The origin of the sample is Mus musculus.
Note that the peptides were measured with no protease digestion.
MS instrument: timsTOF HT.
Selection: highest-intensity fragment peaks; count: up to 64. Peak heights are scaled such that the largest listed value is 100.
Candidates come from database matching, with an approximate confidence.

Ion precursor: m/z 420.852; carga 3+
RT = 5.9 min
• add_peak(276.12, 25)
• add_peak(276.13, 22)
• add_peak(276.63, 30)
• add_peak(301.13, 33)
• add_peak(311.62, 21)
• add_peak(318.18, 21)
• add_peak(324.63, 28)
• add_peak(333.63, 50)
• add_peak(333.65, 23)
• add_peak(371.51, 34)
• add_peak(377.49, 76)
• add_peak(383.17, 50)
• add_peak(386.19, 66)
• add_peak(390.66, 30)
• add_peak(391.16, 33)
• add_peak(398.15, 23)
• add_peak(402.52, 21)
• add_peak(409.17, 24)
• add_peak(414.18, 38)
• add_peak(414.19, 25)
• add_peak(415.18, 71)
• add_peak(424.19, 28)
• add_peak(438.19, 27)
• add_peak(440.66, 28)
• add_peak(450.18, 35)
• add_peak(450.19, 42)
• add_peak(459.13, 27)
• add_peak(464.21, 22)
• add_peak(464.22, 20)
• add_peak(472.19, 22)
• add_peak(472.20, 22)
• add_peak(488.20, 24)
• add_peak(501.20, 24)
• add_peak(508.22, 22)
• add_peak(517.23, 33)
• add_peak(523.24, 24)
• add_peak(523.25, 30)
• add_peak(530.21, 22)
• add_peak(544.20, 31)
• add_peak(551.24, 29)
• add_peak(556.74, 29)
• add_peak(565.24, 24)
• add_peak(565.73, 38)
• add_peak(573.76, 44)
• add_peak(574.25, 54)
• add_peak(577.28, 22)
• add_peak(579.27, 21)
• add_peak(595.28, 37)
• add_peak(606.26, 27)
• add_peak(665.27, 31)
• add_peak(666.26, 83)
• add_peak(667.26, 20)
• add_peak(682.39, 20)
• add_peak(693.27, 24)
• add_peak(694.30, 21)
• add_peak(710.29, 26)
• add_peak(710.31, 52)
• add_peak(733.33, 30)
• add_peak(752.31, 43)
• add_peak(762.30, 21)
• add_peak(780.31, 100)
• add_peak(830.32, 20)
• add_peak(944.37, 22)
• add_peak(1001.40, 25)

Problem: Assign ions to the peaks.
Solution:
318.18 → y3 +GKN
595.28 → y5 +NY
710.31 → y6 +D
424.19 → y7^2+ +H
574.25 → y9^2+ +HY
383.17 → y9^3+
414.18 → b3 +[Acetyl]-AHY
551.24 → b4 +H
276.12 → b4^2+
666.26 → b5 +D
333.63 → b5^2+
780.31 → b6 +N
390.66 → b6^2+
472.19 → b7^2+ +Y
464.21 → y4-NH3
693.27 → y6-NH3
565.24 → y9-H2O^2+
565.73 → y9-NH3^2+
324.63 → b5-H2O^2+
762.30 → b6-H2O
386.19 → a3
523.24 → a4
752.31 → a6
415.18 → precursor-NH3^3+
438.19 → internal-HYH

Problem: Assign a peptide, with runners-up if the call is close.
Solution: [Acetyl]-AHYHDNYGKN
Est. probability: 99%